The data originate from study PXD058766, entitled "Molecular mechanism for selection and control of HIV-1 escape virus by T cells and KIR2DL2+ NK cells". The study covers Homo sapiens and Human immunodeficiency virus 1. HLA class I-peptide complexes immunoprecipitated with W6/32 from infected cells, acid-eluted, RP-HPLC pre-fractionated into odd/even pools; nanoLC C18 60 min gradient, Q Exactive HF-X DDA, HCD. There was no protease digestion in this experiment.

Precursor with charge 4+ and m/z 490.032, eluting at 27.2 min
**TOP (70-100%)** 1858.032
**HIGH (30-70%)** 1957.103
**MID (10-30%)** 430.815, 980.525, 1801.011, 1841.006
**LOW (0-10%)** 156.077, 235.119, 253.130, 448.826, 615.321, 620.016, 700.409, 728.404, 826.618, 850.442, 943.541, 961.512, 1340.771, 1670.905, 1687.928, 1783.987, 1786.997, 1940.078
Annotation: 1687.93 y14; 1801.01 y15 +I; 1858.03 y16 +G; 620.02 y16+++; 1340.77 b11; 728.40 y7-NH3; 1670.91 y14-NH3; 1783.99 y15-NH3; 1841.01 y16-NH3; 980.53 b8-NH3; 1957.10 prec
Matches:
1. VGIFMHRRSKKVQRGSA: fairly confident
Formula: C84H145N31O21S; Explained intensity: 80%; Bond coverage: 4 of 16; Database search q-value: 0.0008